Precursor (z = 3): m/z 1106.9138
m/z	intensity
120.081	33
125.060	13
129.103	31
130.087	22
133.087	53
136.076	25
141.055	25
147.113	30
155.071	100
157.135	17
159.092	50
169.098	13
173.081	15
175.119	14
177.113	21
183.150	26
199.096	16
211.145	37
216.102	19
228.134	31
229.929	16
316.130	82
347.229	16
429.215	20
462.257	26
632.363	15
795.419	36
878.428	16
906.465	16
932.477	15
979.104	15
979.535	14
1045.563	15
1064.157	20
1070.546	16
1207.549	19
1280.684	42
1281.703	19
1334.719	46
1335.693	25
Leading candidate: NVGVRPGDAIQVQPLVGAVLQAEEMDVALSDK
Reliability: 90%
Also possible: WELLQQM[+15.9949]NVGTRPINLEPIFQGYIDSLK - 5%
Another sequence also explains some of the peaks.
Mods: none
Elemental formula: C143H240N40O48S
Theoretical neutral mass: 3317.7289 Da
Mass error: -2.8 ppm
Share of listed intensity explained: 29%
Bond coverage: 8 of 31
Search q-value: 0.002
Source protein: ATPase family gene 2 protein homolog A (AFG2A, Q8NB90)
Protein's organism: Homo sapiens
Precursor neutral mass: 3317.720 Da
Order not fixed by the main ion series: N1-D8, A9-I10, Q11-Q13, P14-Q21, A22-E24, M25-D26, V27-A28, L29-D31
Fragment matches (top candidate): 129.103 y(1)-18, 130.087 y(1)-17, 147.113 y(1), 228.134 VGA internal, 462.257 y(4), 632.363 y(6), 795.419 b(8), 878.428 y(8), 979.535 b(10), 1207.549 y(11), 1334.719 b(13), 1335.693 b(26)-17^2+

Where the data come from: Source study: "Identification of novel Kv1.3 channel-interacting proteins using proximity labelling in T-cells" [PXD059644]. This sample is of Homo sapiens origin. Conditions of this sample: strain: Jurkat clone E6-1; material: cells; medium: RPMI-1640 with 10% FBS. The proteins underwent trypsin digestion. These spectra were measured on Q Exactive. Peaks come from MaxQuant's processed lists, in which most multiply charged fragments are given as 1+.